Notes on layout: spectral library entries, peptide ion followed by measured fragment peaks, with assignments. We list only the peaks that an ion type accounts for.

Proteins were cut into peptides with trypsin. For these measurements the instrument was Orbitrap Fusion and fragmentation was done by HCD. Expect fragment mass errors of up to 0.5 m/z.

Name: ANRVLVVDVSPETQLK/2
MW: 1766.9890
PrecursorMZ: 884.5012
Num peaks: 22
129.12 47 y1-18
147.16 37 y1
260.21 32 y2
342.06 20 b3
424.22 18 b4-17
489.28 49 y4
527.25 18 b10^2
554.41 21 b5
715.36 52 y6
752.42 33 b7
753.41 18 b7 M+1
867.45 100 b8
901.43 33 y8
966.47 31 b9
967.56 18 b9 M+1
1035.53 17 b10-18
1279.64 27 b12
1280.62 25 b12 M+1
1380.68 12 b13
1426.81 7 y13
1508.76 11 b14
1621.84 4 b15
Reliability: 99%

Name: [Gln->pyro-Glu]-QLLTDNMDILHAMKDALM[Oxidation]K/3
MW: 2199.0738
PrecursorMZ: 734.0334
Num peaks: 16
129.08 100 y1-18
338.06 36 b3
439.18 60 b4
461.23 24 y4-17
478.30 26 y4
554.33 29 b5
587.32 28 y10^2
643.82 34 y11^2
668.16 36 b6
685.44 30 b18^3
701.44 53 y12^2
823.91 91 y14^2
881.36 66 y15^2
923.51 70 y8
931.79 98 y16^2
1060.53 26 y9
Reliability: 95%

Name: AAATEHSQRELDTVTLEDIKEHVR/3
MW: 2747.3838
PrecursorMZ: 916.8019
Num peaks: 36
175.14 22 y1
186.15 9 a3
214.20 9 b3
274.17 11 y2
315.06 5 b4
391.17 13 y6^2
411.22 18 y3
540.25 27 y4
597.93 15 b11^2
655.46 50 b12^2
668.33 34 y5
705.63 34 b13^2
755.47 30 b14^2
769.08 25 y13-18^2 or y19^3
781.41 26 y6
797.07 33 b15-18^2
805.98 30 b15^2
853.45 34 b16-18^2
896.49 31 y7
897.48 17 y7 M+1
911.00 100 precursor-18^3
1025.47 43 y8
1026.49 24 y8 M+1
1063.53 11 b10-18
1084.70 23 y18^2
1138.53 25 y9
1139.59 19 y9 M+1
1152.96 14 y19^2
1239.62 44 y10
1240.65 32 y10 M+1
1287.58 12 b23^2
1309.47 12 b12
1410.73 6 b13
1439.77 9 y12
1440.66 7 y12 M+1
1509.68 7 b14
Reliability: 99%

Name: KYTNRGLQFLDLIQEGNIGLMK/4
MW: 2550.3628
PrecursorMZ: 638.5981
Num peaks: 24
129.09 26 y1-18
197.13 20 b3^2
278.19 10 y2
431.24 26 y8^2 or y4-17
448.28 19 y4
561.37 10 y5
626.32 26 b16^3
669.00 99 b11^2
725.54 100 b12^2
732.34 26 y7
782.02 23 b13^2
843.51 19 y8-18
861.38 30 y8
972.40 23 y9-17
989.44 25 y9
990.40 10 y9 M+1
1108.59 3 b9
1221.62 3 b10
1222.71 2 b10 M+1
1336.64 3 b11
1337.65 3 b11 M+1
1449.77 3 b12
1450.88 1 b12 M+1
1562.68 1 b13
Reliability: 99%